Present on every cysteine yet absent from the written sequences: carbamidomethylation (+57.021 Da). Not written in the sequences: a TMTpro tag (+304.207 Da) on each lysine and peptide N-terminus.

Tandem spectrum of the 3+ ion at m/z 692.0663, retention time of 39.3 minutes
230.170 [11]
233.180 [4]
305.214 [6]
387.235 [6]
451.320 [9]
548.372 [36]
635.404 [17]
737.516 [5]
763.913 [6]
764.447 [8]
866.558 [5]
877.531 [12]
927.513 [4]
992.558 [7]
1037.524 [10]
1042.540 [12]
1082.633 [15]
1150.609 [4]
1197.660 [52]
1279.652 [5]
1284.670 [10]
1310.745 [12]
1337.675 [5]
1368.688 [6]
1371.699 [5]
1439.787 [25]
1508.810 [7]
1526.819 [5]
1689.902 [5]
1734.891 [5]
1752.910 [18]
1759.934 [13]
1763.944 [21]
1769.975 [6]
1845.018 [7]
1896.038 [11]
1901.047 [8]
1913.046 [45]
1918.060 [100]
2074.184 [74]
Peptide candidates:
1. KETDDIESPK (prob. 99%)
Theoretical neutral mass: 2073.1775 Da
Precursor mass error: -0.2 ppm
Share of listed intensity explained: 49%
Cleavages seen: 8 of 9
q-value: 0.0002
Protein's organism: Rattus norvegicus
Observed mass: 2073.177 Da
Marked peaks:
305.214  intact tag
451.320  y_1
548.372  y_2
635.404  y_3
737.516  b_1
763.913  b_8(2+)
764.447  y_4
866.558  b_2
877.531  y_5
992.558  y_6
1082.633  b_4
1197.660  b_5
1310.745  b_6
1337.675  y_9
1439.787  b_7
1508.810  b_8-18
1526.819  b_8
2074.184  precursor

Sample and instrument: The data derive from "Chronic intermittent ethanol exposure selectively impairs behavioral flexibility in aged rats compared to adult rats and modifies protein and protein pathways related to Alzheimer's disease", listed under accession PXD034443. Species of origin: Rattus norvegicus. Conditions of this sample: material: hippocampus; time: young adult (8 weeks old at start); tmt mix: ethanol gavage and water gavage rats; fraction: 21. Peptides were generated by digestion with trypsin. Instrument of acquisition: Q Exactive HF.